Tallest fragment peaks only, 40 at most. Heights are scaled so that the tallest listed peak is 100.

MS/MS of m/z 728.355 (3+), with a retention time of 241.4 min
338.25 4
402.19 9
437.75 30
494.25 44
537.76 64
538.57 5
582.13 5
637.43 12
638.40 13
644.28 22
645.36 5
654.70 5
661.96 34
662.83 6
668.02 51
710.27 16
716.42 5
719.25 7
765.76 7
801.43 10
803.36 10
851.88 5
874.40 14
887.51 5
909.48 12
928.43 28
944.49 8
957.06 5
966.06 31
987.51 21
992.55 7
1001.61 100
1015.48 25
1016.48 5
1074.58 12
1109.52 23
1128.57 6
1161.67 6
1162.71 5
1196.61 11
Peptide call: (tmt)-ENMAQALSPDMLATDLAY
Match probability: 90%
Mods: a TMT 6/10/11-plex tag on the N-terminus | Share of listed intensity explained: 64% | Backbone bonds with an ion: 12 of 17 | Source protein: Argininosuccinate lyase (Asl, P20673) | Position in protein: 358-375 | Precursor neutral mass: 2182.043 Da
Ions assigned:
338.25 4 b4++
402.19 9 b5++
437.75 30 b6++
494.25 44 b7++
537.76 64 b8++
538.57 5 n/a
582.13 5 n/a
637.43 12 n/a
638.40 13 n/a
644.28 22 b10++
645.36 5 n/a
654.70 5 n/a
661.96 34 n/a
662.83 6 n/a
668.02 51 n/a
710.27 16 n/a
716.42 5 n/a
719.25 7 n/a
765.76 7 b12++
801.43 10 b13++
803.36 10 b5
851.88 5 b14++
874.40 14 b6
887.51 5 n/a
909.48 12 b15++
928.43 28 n/a
944.49 8 n/a
957.06 5 b16-H2O++
966.06 31 b16++
987.51 21 b7
992.55 7 b17-H2O++
1001.61 100 b17++
1015.48 25 n/a
1016.48 5 n/a
1074.58 12 b8
1109.52 23 y10
1128.57 6 n/a
1161.67 6 n/a
1162.71 5 n/a
1196.61 11 y11

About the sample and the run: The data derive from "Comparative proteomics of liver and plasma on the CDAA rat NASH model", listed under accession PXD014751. The specimen is from Rattus norvegicus. Rats were fed a choline-deficient L-amino acid-defined (CDAA) diet with cholesterol to induce NASH or a choline-supplemented (CSAA) control diet, and liver and plasma were profiled by TMT proteomics at 12 weeks to find fibrosis-predictive plasma biomarkers. Healthy and diseased animals were distributed equally across TMT plexes, and the results were integrated with liver RNA-Seq and histology. Recorded for this sample: strain: Han Wistar (RjHan:WI); time: 12 weeks on diet; diet: CDAA and CSAA animals mixed in one TMT plex. Enzymatic digestion was performed using trypsin. For these measurements the instrument was Orbitrap Fusion Lumos and fragmentation was done by CID. Fragment tolerance: 0.5 m/z.